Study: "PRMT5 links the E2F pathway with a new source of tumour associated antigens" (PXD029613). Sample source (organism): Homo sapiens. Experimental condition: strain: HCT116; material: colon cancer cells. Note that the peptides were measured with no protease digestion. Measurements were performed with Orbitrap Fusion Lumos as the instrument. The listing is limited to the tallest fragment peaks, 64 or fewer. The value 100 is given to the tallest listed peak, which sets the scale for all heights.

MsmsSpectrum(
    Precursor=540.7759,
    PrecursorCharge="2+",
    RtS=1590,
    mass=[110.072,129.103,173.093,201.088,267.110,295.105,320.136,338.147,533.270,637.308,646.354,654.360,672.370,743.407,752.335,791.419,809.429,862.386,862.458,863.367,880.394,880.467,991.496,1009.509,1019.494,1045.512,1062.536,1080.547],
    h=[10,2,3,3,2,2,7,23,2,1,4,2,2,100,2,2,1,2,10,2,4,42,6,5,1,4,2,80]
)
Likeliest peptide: AEHPLSRAEA
Confidence in the match: 0.99
PTMs: none | Monoisotopic mass: 1079.5360 Da | Error: +1.2 ppm | Protein's organism: Homo sapiens | Measured neutral mass: 1079.537 Da | Order taken from the database: S6-R7
Explained peaks:
y5 533.27
y6 646.35
y7 743.41
y8 880.47
y9 1009.51
b2 201.09
b3 338.15
b7 791.42
b8 862.46
b9 991.50
b3-18 320.14
a2 173.09
precursor 1080.55
internal EH 267.11
internal PLSRAE 654.36
Imm-H 110.07